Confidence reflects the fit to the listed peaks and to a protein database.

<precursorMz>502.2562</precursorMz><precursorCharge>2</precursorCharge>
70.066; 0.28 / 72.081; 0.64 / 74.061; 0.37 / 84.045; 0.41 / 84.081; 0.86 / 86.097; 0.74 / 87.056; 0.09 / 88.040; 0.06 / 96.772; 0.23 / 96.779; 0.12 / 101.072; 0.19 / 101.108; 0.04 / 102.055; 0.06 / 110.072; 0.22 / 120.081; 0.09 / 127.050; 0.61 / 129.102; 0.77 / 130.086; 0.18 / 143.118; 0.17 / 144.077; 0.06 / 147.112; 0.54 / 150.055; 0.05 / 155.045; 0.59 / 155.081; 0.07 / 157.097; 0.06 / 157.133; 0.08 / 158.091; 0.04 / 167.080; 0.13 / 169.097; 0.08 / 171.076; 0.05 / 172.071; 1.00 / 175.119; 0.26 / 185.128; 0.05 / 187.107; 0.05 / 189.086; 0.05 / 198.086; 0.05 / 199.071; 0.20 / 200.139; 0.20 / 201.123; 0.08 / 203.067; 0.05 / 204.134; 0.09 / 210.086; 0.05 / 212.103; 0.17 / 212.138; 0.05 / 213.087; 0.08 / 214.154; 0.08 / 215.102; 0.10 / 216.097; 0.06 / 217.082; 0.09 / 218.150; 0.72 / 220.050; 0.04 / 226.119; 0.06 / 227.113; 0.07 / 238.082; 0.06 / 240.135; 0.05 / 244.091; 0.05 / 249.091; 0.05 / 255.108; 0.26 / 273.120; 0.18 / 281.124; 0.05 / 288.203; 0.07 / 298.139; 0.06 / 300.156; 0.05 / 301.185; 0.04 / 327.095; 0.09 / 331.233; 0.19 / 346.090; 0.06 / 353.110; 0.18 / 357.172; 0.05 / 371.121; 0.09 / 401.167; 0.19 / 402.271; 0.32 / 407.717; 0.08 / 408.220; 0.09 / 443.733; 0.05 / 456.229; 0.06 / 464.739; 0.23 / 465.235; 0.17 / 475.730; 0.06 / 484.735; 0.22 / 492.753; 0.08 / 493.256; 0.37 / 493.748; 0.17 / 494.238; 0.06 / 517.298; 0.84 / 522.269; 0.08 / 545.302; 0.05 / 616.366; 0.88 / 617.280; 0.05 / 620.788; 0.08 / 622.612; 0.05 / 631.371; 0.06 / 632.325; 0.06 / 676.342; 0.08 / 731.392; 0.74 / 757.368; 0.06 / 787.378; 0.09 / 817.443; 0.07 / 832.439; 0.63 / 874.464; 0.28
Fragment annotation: V immonium at 72.08, T immonium at 74.06, K-NH3 immonium at 84.08, L/I immonium at 86.10, N immonium at 87.06, D immonium at 88.04, K immonium at 101.11, y1-H2O at 129.10, y1-NH3 at 130.09, a2 at 144.08, y1 at 147.11, b2-NH3 at 155.05, internal-AI-CO at 157.13, b2 at 172.07, internal-AI at 185.13, internal-DV-CO at 187.11, internal-TD-CO at 189.09, internal-NT-H2O at 198.09, internal-TD-H2O at 199.07, y2-H2O at 200.14, y2-NH3 at 201.12, internal-DV at 215.10, internal-NT at 216.10, internal-TD at 217.08, y2 at 218.15, b3-H2O at 255.11, b3 at 273.12, internal-DAI at 300.16, y3 at 331.23, b4-NH3 at 371.12, internal-DVDA at 401.17, y4 at 402.27, y8-H2O++ at 407.72, y9-H2O++ at 464.74, y9-NH3++ at 465.24, y5 at 517.30, y6 at 616.37, y7 at 731.39, y8 at 832.44
Best hit: GNTDVDAIAK (0.99)
Elemental formula: C41H70N12O17 | Mass error: -0.3 ppm | Share of listed intensity explained: 65% | Backbone bonds with an ion: 8 of 9 | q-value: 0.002 | Order taken from the database: G1-N2

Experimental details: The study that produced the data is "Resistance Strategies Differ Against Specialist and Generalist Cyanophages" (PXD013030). Sample details: organism: Synechococcus; treatment: cyanophage infection. Cleaved with trypsin. Spectra were recorded on Q Exactive using HCD fragmentation.